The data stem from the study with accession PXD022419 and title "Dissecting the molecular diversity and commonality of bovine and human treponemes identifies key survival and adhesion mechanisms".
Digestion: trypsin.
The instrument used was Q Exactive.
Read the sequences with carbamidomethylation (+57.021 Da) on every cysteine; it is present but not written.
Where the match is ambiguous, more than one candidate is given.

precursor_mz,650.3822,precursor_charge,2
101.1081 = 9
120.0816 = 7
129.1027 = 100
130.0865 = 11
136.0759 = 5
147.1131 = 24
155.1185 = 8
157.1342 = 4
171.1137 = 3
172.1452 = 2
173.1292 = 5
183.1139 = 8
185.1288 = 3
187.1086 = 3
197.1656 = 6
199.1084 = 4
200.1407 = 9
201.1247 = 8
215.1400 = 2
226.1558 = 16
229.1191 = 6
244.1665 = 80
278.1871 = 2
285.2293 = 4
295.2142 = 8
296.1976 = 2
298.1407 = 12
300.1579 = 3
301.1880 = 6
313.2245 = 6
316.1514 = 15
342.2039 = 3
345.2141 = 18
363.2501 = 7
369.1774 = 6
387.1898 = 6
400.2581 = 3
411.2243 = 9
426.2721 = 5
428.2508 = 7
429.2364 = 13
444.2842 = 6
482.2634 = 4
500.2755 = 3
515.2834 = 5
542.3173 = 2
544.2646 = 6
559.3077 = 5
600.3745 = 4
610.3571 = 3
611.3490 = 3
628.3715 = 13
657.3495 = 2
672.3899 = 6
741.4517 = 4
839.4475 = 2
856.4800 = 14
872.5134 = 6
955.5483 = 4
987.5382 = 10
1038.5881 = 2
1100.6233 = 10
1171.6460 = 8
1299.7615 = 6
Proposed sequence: KAIDSILDVTPK - very high, 99%
Modifications: none
Formula: C58H102N14O19
Precursor mass error: +4.1 ppm
Bonds covered: 10 of 11
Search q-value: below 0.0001
Protein match: BMP family ABC transporter substrate-binding protein (FUT82_12460, A0AAE6M7N3)
Residues: 362-373
Neutral mass: 1298.750 Da
Residues whose order the peaks leave open: K1-A2
What each peak is: a1 at 101.1081 | y1-18 at 129.1027 | y1-17 at 130.0865 | y1 at 147.1131 | int(AI-28) at 157.1342 | int(TP-28) at 171.1137 | a2 at 172.1452 | int(SI-28) at 173.1292 | b2-17 at 183.1139 | int(AI) at 185.1288 | int(TP) at 199.1084 | b2 at 200.1407 | int(SI) at 201.1247 | y2-18 at 226.1558 | int(ID) at 229.1191 | y2 at 244.1665 | a3 at 285.2293 | b3-18 at 295.2142 | b3-17 at 296.1976 | int(IDS-18) at 298.1407 | int(AID) at 300.1579 | b3 at 313.2245 | int(IDS) at 316.1514 | int(ILD) at 342.2039 | y3 at 345.2141 | int(AIDS) at 387.1898 | a4 at 400.2581 | b4-17 at 411.2243 | y4-18 at 426.2721 | b4 at 428.2508 | int(IDSI) at 429.2364 | y4 at 444.2842 | b5 at 515.2834 | y5 at 559.3077 | a6 at 600.3745 | b6-18 at 610.3571 | b6 at 628.3715 | y6 at 672.3899 | b7 at 741.4517 | b8-17 at 839.4475 | b8 at 856.4800 | y8 at 872.5134 | b9 at 955.5483 | y9 at 987.5382 | b10-18 at 1038.5881 | y10 at 1100.6233 | prec at 1299.7615